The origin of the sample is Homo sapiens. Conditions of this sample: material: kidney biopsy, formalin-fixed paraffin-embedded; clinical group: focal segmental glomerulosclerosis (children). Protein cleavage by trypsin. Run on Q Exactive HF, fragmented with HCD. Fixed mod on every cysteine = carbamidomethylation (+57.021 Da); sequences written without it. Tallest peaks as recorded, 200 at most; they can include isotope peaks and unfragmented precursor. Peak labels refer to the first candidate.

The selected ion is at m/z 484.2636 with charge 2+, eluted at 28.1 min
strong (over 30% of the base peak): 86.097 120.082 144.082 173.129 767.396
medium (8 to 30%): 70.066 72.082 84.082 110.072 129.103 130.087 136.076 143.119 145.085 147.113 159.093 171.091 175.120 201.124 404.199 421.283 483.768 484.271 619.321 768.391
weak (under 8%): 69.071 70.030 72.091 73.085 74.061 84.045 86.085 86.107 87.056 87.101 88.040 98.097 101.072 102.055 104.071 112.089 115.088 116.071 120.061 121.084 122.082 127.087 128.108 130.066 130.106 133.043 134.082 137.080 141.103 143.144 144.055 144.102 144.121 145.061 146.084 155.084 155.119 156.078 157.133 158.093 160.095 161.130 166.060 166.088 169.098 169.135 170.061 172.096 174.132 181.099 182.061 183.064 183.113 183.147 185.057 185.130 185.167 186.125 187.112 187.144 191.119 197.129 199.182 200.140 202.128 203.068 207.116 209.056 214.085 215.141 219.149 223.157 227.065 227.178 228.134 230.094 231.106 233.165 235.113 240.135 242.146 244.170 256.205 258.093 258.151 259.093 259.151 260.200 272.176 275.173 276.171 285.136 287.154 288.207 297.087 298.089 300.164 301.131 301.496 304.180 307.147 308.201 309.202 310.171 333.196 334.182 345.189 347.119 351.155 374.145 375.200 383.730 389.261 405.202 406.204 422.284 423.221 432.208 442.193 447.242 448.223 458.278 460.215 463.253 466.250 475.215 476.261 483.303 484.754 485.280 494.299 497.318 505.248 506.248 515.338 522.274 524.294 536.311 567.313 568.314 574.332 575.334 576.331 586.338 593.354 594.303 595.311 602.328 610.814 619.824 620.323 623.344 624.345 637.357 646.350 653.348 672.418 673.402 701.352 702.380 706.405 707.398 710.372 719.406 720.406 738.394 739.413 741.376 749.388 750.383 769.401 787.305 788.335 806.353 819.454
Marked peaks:
- 166.088: y1
- 308.201: y2
- 421.283: y3
- 536.311: y4
- 623.344: y5
- 710.372: y6
- 767.396: y7
- 201.124: b2
- 258.151: b3
- 432.208: b5
- 749.388: y7-H2O
- 375.200: y7-H2O²⁺
- 183.113: b2-H2O
- 240.135: b3-H2O
- 173.129: a2
- 347.119: internal GSSD
- 86.097: L/I immonium
- 88.040: D immonium
- 120.082: F immonium
- 87.101: L/I immonium+i
- 121.084: F immonium+i
- 174.132: a2+i
- 202.128: b2+i
- 259.151: b3+i
- 309.202: y2+i
- 422.284: y3+i
- 624.345: y5+i
Putative peptide: SLGSSDLK(+14.02)F
Confidence: 75%
Neutral mass: 966.513 Da